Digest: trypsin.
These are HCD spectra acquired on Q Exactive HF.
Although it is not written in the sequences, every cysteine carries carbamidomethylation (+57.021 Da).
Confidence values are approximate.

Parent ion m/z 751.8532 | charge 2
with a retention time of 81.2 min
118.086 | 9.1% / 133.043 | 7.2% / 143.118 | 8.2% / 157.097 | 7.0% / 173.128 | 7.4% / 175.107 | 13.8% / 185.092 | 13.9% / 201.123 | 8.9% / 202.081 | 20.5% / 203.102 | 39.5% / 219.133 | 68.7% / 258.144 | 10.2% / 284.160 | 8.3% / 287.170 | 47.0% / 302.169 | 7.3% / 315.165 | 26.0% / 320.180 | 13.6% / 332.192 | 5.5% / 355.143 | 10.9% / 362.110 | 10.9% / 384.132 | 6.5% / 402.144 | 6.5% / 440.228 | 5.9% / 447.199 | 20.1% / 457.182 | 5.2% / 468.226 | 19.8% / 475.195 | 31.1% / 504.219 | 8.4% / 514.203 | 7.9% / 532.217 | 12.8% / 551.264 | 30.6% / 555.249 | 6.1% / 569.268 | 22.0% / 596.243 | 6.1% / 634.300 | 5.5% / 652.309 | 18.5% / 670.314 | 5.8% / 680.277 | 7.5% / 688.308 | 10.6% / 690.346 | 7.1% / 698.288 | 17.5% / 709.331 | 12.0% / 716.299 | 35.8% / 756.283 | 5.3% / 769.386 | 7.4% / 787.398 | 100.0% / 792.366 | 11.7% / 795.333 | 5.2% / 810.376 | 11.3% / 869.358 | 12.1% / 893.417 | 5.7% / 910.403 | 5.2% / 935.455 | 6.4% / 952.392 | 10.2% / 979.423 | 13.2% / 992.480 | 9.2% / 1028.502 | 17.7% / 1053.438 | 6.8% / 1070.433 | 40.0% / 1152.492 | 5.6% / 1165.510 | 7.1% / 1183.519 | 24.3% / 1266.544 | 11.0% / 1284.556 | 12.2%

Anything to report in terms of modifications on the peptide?
No, none to report.

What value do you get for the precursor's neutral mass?
1501.692 Da = 2 × (m/z − 1.00728).

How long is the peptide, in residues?
15 residues.

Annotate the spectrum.
- 118.09: y1
- 219.13: y2
- 320.18: y3
- 690.35: y6
- 787.40: y7
- 1028.50: y10
- 202.08: b3
- 315.17: b4
- 475.20: b5
- 532.22: b6
- 716.30: b8
- 910.40: b10
- 1070.43: b11
- 1183.52: b12
- 1284.56: b13
- 201.12: y2-H2O
- 302.17: y3-H2O
- 769.39: y7-H2O
- 457.18: b5-H2O
- 514.20: b6-H2O
- 698.29: b8-H2O
- 1165.51: b12-H2O
- 1266.54: b13-H2O
- 287.17: a4
- 447.20: a5
- 504.22: a6
- 688.31: a8
- 157.10: internal PS-CO
- 175.11: internal TT-CO
- 185.09: internal PS
- 203.10: internal TT
- 355.14: internal PPC
- 402.14: internal CGPS
- 468.23: internal PPCI
- 569.27: internal PPCIT
- 652.31: internal PSPPCI
- 133.04: C(cam) immonium

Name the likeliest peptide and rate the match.
- SGGICGPSPPCITTV - 0.99